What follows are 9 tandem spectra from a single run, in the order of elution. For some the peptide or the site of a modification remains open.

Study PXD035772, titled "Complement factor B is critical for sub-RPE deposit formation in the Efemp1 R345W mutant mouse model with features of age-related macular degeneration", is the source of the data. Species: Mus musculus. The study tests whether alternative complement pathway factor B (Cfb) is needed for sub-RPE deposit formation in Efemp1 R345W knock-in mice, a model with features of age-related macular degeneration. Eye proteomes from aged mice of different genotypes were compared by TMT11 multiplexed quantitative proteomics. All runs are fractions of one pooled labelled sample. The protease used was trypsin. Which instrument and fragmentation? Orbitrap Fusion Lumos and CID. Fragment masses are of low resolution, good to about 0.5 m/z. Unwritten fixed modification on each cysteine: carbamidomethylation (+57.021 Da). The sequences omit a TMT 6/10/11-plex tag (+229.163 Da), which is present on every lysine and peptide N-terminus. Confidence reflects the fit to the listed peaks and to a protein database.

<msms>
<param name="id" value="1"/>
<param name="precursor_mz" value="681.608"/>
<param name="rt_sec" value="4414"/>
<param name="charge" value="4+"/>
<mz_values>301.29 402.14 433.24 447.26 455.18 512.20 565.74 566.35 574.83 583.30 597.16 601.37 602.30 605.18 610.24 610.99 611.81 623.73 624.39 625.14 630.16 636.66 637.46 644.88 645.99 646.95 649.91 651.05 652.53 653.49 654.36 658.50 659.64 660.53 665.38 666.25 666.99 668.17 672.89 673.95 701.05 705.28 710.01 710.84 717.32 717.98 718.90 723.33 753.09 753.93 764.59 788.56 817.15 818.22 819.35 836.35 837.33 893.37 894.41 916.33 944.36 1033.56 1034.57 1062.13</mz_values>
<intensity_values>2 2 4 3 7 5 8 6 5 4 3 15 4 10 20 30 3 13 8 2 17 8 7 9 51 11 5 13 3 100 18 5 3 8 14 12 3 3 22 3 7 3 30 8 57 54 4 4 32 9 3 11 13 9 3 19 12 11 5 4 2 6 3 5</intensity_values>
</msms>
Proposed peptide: none found
Neutral mass: 2722.403 Da

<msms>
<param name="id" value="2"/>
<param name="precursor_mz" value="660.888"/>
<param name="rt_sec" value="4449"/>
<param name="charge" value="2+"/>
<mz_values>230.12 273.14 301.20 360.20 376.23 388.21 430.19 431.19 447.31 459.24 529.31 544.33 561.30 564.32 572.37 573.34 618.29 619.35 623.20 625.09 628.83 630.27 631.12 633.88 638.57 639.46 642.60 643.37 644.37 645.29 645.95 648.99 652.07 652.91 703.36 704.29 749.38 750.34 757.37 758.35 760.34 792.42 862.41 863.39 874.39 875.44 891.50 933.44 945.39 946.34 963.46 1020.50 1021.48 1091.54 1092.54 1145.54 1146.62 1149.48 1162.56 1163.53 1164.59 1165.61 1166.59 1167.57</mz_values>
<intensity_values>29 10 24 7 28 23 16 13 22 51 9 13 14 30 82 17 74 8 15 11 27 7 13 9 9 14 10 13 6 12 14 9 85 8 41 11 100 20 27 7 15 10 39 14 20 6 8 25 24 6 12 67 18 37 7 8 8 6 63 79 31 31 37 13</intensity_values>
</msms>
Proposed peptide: ASAIMGNAK - 0.99
Modified residues: only the fixed ones | Calculated mass: 1319.7637 Da | Neutral mass: 1319.761 Da
Ions assigned:
273.14 a(1)
301.20 b(1)
360.20 a(2)
376.23 y(1)
388.21 b(2)
447.31 y(2)
459.24 b(3)
544.33 y(3)-NH3 or a(4)
561.30 y(3)
572.37 b(4)
573.34 b(4) M+1
618.29 y(4)
619.35 y(4) M+1
652.07 precursor-H2O++
703.36 b(5)
704.29 b(5) M+1
749.38 y(5)
750.34 y(5) M+1
760.34 b(6)
862.41 y(6)
863.39 y(6) M+1
874.39 b(7)
875.44 b(7) M+1
933.44 y(7)
945.39 b(8)
946.34 b(8) M+1
1020.50 y(8)
1021.48 y(8) M+1

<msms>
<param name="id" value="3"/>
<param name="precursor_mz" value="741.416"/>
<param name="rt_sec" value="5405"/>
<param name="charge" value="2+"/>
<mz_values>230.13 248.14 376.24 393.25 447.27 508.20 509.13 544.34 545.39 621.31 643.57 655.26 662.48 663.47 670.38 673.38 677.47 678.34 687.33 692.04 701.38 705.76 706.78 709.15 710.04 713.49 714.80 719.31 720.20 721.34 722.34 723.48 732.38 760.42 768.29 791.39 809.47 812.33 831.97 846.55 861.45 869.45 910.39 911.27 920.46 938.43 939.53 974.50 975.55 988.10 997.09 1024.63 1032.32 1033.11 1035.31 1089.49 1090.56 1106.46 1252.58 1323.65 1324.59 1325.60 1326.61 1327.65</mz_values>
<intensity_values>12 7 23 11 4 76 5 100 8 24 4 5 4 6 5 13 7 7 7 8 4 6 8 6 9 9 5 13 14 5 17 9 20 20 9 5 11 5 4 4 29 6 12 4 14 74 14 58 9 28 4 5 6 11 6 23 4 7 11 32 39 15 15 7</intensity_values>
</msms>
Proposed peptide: YDLTSEPAK - 0.99
Modified residues: only the fixed ones | Calculated mass: 1480.8179 Da | Source protein: Collagen alpha-1(XII) chain (Col12a1, Q60847) | Neutral mass: 1480.817 Da
Ions assigned:
376.24 y(1)
393.25 b(1)
447.27 y(2)
508.20 b(2)
509.13 b(2) M+1
544.34 y(3)
621.31 b(3)
673.38 y(4)
722.34 b(4)
723.48 b(4) M+1
732.38 precursor-H2O++
760.42 y(5)
791.39 b(5)-H2O
809.47 b(5)
861.45 y(6)
910.39 a(6)
920.46 b(6)-H2O
938.43 b(6)
939.53 b(6) M+1
974.50 y(7)
975.55 y(7) M+1
1089.49 y(8)
1090.56 y(8) M+1
1106.46 b(8)

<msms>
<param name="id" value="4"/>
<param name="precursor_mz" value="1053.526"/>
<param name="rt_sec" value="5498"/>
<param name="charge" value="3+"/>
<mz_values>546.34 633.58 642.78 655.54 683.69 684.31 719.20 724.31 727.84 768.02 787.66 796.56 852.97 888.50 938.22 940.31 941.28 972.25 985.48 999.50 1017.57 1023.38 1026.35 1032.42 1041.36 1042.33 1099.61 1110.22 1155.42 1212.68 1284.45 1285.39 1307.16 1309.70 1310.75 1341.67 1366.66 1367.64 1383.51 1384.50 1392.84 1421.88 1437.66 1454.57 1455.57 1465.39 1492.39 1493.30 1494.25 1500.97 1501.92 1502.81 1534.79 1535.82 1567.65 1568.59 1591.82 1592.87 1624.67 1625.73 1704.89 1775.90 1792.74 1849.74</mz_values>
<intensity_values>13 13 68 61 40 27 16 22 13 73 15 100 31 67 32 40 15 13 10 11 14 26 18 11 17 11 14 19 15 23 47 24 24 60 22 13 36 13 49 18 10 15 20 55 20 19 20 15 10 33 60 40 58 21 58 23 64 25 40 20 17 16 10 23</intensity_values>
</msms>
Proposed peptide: SCSCSETNEVALGPAGPP[Oxidation]GGP[Oxidation]GLRGP[Oxidation]K - 0.70; none of these - 0.30
Neutral mass: 3157.556 Da
Ions assigned:
546.34 y(3)
642.78 b(9)++
655.54 y(11)++
684.31 y(4)-H2O or y(12)++
719.20 y(13)++
724.31 b(4)
727.84 b(11)++
768.02 y(14)++
796.56 y(15)++
852.97 y(16)++
888.50 y(17)++
938.22 y(18)++
940.31 b(6)
941.28 b(6) M+1
985.48 y(7)
1023.38 b(7)-H2O
1041.36 b(7)
1042.33 b(7) M+1
1099.61 y(9)
1110.22 y(21)++
1155.42 b(8)
1212.68 y(10)
1284.45 b(9)
1285.39 b(9) M+1
1307.16 b(24)++
1309.70 y(11)
1310.75 y(11) M+1
1341.67 y(25)++
1366.66 y(12)
1367.64 y(12) M+1
1383.51 b(10)
1384.50 b(10) M+1
1421.88 y(26)++
1437.66 y(13)
1454.57 b(11)
1455.57 b(11) M+1
1534.79 y(14)
1535.82 y(14) M+1
1567.65 b(12)
1568.59 b(12) M+1
1591.82 y(15)
1592.87 y(15) M+1
1624.67 b(13)
1625.73 b(13) M+1
1704.89 y(16)
1775.90 y(17)
1792.74 b(15)
1849.74 b(16)

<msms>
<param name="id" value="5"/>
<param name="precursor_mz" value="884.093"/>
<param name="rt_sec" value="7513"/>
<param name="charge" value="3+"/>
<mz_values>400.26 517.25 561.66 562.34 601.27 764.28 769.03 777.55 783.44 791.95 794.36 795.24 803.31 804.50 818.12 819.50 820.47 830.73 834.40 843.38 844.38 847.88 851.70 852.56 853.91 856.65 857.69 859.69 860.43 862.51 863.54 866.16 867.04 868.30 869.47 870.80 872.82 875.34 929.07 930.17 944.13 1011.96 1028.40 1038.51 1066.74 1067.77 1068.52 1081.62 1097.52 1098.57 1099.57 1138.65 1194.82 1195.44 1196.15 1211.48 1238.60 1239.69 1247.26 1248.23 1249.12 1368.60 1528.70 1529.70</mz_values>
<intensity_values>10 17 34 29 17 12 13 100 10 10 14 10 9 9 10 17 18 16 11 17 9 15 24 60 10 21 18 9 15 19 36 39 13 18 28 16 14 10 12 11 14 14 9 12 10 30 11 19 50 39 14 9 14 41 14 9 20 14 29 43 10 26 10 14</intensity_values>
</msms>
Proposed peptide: ATN[Deamidated]YNRGDQSTDYGIFQINSR - 0.55; ATNYN[Deamidated]RGDQSTDYGIFQINSR - 0.15; none of these - 0.30
Positional isomers that this scan does not fully resolve.
Neutral mass: 2649.257 Da
Ions assigned for the leading candidate:
517.25 b(3)
561.66 b(8)++
764.28 y(6)
777.55 b(12)++
794.36 b(5)
860.43 y(7)-NH3
929.07 y(16)++
944.13 b(15)++
1067.77 y(18)++
1081.62 b(17)++
1097.52 y(9)
1098.57 y(9) M+1
1195.44 b(19)++
1238.60 b(20)++
1528.70 y(13)

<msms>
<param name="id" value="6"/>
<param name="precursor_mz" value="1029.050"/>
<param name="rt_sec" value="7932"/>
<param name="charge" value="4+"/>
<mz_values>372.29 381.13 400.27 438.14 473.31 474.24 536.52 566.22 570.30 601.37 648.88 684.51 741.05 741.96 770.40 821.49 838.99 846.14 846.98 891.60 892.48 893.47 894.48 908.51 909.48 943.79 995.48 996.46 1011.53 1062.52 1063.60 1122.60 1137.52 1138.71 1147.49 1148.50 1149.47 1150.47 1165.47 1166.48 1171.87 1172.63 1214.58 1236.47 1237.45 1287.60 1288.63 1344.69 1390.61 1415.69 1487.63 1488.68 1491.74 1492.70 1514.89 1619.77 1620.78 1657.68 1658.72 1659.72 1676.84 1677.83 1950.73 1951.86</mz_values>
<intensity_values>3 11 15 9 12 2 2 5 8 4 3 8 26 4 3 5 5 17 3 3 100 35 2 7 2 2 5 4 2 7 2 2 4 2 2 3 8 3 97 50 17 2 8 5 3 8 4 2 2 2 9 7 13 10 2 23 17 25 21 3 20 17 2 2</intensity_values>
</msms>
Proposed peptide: KGSPDQPQALPLPEQAQEQAQEQAQEQVQPK - 0.90
Modified residues: only the fixed ones | Calculated mass: 4112.1747 Da | Source protein: Apolipoprotein A-IV (Apoa4, P06728) | Neutral mass: 4112.171 Da
Ions assigned:
473.31 y(2)
474.24 y(2) M+1
536.52 b(6)++
601.37 y(3)
648.88 b(8)++
684.51 b(9)++
741.05 b(10)++
846.14 b(12)++
943.79 b(5)
1122.60 b(17)++

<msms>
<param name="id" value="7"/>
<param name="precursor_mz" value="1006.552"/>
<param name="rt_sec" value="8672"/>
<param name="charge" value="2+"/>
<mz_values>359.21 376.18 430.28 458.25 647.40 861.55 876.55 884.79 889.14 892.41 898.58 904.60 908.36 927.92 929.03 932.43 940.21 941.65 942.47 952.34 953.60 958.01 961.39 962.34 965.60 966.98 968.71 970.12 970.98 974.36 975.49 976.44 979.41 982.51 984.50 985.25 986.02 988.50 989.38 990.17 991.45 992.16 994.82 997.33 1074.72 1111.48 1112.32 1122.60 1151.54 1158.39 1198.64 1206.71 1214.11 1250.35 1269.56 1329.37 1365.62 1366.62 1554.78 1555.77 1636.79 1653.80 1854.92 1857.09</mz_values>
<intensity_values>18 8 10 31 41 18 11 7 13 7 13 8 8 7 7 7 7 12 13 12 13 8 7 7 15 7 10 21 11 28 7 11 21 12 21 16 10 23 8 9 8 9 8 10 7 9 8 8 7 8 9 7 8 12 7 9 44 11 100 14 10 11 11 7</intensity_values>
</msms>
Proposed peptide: EVPSTASSYVDSALK - 0.99
Modified residues: only the fixed ones | Calculated mass: 2011.0879 Da | Source protein: Conserved oligomeric Golgi complex subunit 2 (Cog2, Q921L5) | Neutral mass: 2011.089 Da
Ions assigned:
359.21 b(1)
376.18 y(1)
430.28 a(2)
458.25 b(2)
647.40 y(4)
861.55 y(6)
988.50 b(8)
989.38 b(8) M+1
997.33 precursor-H2O++
1111.48 y(8)
1112.32 y(8) M+1
1151.54 b(9)
1198.64 y(9)
1269.56 y(10)
1365.62 b(11)
1366.62 b(11) M+1
1554.78 y(13)
1555.77 y(13) M+1
1636.79 b(14)
1653.80 y(14)

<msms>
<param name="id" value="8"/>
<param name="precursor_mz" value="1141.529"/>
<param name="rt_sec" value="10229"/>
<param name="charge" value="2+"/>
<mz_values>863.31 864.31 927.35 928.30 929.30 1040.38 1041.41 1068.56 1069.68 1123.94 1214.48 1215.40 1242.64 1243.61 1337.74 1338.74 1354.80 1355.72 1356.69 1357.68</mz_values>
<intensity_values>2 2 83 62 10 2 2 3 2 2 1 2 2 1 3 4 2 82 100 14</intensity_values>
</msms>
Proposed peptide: LDGNPLTQSSLPPDM[Oxidation]YEC - 0.35; LDGNPLTQSSLP[Oxidation]PDMYEC - 0.10; LDGNPLTQSSLPP[Oxidation]DMYEC - 0.10; none of these - 0.45
Positional isomers that this scan does not fully resolve.
Neutral mass: 2281.043 Da
Ions assigned for the leading candidate:
927.35 y(7)
928.30 y(7) M+1
1040.38 y(8)
1068.56 b(8)
1069.68 b(8) M+1
1242.64 b(10)
1243.61 b(10) M+1
1337.74 b(11)-H2O
1338.74 b(11)-NH3
1355.72 b(11)

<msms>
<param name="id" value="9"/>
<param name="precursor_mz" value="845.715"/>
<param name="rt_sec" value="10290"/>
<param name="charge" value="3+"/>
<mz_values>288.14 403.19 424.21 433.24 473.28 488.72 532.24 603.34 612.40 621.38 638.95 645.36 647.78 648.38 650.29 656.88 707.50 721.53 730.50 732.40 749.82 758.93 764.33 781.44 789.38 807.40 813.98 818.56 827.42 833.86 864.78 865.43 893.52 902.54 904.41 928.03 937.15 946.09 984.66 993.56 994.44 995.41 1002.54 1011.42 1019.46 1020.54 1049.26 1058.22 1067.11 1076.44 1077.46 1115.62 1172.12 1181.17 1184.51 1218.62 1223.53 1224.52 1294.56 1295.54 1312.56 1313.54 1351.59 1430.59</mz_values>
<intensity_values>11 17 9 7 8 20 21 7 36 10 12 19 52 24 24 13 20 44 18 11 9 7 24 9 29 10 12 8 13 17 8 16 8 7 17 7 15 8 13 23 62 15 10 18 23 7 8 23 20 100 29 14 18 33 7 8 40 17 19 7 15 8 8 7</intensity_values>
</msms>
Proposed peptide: M[Oxidation]CINTEW[Trp->Kynurenin]GAFGDDGSLEDIR - 0.90
Modified residues: oxidation on M1 and oxidation to kynurenine on W7 | Calculated mass: 2534.1256 Da | Source protein: Hexokinase-1 (Hk1, P17710) | Neutral mass: 2534.123 Da
Ions assigned:
288.14 y(2)
403.19 y(3)
433.24 b(5)++
532.24 y(4)
603.34 y(11)-H2O++
612.40 y(11)++
621.38 b(8)++
638.95 y(12)-H2O++
645.36 y(5)
647.78 y(12)++
650.29 b(3)
656.88 b(9)++
721.53 b(10)-H2O++
730.50 b(10)++
732.40 y(6)
749.82 b(11)-H2O++
758.93 b(11)++
764.33 b(4)
789.38 y(7)
807.40 b(12)-H2O++
865.43 b(5)
893.52 b(14)-H2O++
902.54 b(14)++
904.41 y(8)
946.09 b(15)++
993.56 b(16)-H2O++
994.44 b(6)
995.41 b(6) M+1
1002.54 b(16)++
1019.46 y(9)
1020.54 y(9) M+1
1067.11 b(17)++
1076.44 y(10)
1077.46 y(10) M+1
1115.62 b(18)-H2O++
1172.12 b(19)-H2O++
1181.17 b(19)++
1184.51 b(7)
1223.53 y(11)
1294.56 y(12) or b(9)-H2O
1312.56 b(9)
1313.54 b(9) M+1
1351.59 y(13)